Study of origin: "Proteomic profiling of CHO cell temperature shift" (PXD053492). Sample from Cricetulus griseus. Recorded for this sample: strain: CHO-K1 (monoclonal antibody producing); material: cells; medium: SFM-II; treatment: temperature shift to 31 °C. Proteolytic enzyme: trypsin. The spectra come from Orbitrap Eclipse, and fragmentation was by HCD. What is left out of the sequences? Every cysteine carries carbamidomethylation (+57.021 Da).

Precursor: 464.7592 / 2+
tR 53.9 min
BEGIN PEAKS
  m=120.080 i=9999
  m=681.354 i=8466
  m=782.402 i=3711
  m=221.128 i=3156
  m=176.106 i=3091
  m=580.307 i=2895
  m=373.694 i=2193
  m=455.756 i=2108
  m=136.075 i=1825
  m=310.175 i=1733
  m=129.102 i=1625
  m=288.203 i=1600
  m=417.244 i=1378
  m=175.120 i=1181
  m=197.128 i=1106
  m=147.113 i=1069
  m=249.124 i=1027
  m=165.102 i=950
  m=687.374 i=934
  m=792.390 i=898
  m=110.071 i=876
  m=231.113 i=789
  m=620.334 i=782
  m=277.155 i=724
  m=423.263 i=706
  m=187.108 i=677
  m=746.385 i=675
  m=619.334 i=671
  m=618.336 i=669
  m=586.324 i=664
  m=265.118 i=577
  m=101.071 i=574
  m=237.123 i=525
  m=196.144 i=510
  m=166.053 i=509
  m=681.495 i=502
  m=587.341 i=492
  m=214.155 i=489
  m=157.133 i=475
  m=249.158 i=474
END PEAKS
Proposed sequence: QLTYIYK (98%)
Elemental formula: C45H69N9O12
Mass error: -2.9 ppm
Cleavages seen: 5 of 6
Measured neutral mass: 927.504 Da
Interpreted peaks: a1 at 101.07, y1-H2O at 129.10, immonium Y at 136.08, y1 at 147.11, a2 at 214.16, y2 at 310.18, y3 at 423.26, precursor-H2O^2 at 455.76, y4 at 586.32, b5 at 619.33, y5 at 687.37, b6 at 782.40